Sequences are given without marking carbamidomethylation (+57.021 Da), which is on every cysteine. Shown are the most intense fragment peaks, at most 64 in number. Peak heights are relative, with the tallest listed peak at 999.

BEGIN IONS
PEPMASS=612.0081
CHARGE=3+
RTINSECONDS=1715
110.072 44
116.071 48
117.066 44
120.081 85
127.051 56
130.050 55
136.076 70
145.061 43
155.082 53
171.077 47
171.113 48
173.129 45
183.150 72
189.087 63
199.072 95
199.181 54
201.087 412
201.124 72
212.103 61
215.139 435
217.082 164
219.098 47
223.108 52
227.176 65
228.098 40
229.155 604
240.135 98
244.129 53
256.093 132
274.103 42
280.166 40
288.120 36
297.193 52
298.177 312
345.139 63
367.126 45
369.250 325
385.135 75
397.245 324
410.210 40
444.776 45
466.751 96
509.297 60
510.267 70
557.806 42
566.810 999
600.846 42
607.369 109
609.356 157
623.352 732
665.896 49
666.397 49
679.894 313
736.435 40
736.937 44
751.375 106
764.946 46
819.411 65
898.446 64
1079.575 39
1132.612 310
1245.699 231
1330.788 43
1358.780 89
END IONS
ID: LSLHRPALEDLLLGSEA [confident]
Chemical formula: C81H136N22O26
Theoretical neutral mass: 1832.9996 Da
Matched intensity: 55%
Cleavages seen: 10 of 16
Order not shown by the fragments: L1-S2, L3-R5, P6-L8, E16-A17
Ion assignments:
110.072  immonium H
117.066  GS-CO internal
127.051  GS-H2O internal
145.061  GS internal
171.113  LG internal
173.129  a2
189.087  SE-CO internal
199.072  SE-H2O internal
199.181  LL-CO internal
201.087  y2-H2O
201.124  b2
217.082  SE internal
219.098  y2
227.176  LL internal
256.093  GSE-H2O internal
274.103  GSE internal
288.120  y3-H2O
345.139  y4-H2O
444.776  b8++
509.297  b9++
557.806  b10-H2O++
566.810  b10++
607.369  b5
623.352  b11++
679.894  b12++
736.435  b13++
736.937  b13++ isotope
764.946  b14++
1132.612  b10
1245.699  b11
1330.788  a12
1358.780  b12

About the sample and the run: The sample is from Homo sapiens. Conditions of this sample: material: sputum. The proteins had been digested by trypsin. Tandem mass spectra were obtained on Q Exactive HF.